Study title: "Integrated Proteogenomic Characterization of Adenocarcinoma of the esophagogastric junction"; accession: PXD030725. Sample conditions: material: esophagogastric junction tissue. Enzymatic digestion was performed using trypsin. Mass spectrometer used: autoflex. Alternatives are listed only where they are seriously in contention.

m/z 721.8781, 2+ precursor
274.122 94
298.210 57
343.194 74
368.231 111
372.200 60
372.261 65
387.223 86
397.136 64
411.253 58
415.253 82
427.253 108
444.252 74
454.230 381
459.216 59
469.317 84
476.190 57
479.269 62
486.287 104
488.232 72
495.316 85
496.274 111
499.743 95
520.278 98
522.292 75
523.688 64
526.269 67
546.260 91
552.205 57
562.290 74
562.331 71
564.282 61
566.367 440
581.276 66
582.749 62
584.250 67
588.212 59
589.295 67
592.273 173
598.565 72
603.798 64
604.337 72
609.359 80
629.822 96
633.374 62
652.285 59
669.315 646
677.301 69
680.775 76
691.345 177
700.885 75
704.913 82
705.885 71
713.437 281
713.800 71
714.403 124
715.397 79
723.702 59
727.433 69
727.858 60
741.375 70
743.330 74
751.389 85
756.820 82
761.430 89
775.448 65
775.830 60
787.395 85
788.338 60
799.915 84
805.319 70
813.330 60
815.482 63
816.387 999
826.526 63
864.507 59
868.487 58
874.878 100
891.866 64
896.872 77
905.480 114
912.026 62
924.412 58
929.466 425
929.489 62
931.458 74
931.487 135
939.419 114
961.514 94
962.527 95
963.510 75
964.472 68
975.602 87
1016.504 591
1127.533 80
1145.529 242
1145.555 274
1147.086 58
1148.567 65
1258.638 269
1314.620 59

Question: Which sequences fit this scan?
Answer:
* AILESLFSQYSGK - 99%

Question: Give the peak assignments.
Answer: {"y7": 816.387, "y6": 669.315, "y9": 1016.504, "y8": 929.466, "y4": 454.230, "y10": 1145.555, "y11": 1258.638, "b5-H2O": 496.274, "b4": 427.253, "y11++": 629.822, "y9-H2O++": 499.743, "b6-H2O": 609.359, "y10-H2O": 1127.533, "y5-H2O": 564.282, "y6-NH3": 652.285, "b3": 298.210}

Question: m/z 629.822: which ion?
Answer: m/z 629.822: y11++, the last 11 residues (LESLFSQYSGK), charge 2+.

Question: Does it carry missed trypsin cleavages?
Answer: Zero missed sites.